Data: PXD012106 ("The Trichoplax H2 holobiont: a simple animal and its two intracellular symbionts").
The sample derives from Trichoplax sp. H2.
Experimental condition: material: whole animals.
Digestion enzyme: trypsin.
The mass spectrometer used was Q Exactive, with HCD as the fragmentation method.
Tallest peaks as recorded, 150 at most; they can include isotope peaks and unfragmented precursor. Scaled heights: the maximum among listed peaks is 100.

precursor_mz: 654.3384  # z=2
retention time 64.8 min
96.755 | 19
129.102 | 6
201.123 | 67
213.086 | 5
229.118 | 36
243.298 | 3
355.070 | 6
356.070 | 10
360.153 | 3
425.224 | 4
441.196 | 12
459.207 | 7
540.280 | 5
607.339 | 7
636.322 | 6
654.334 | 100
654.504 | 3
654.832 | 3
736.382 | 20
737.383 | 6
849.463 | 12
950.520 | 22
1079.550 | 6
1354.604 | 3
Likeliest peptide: DLETIETSSGKK, strong, 90%
Explained intensity: 83%; Bonds covered: 5 of 11; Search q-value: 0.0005; Residues the ladder does not order: D1-L2, T7-K12
Interpreted peaks:
- y1-H2O, 129.102
- a2, 201.123
- b2, 229.118
- b4-H2O, 441.196
- b4, 459.207
- y10++, 540.280
- y6, 607.339
- precursor++, 654.334
- precursor++ 13C, 654.832
- y7, 736.382
- y7 13C, 737.383
- y8, 849.463
- y9, 950.520
- y10, 1079.550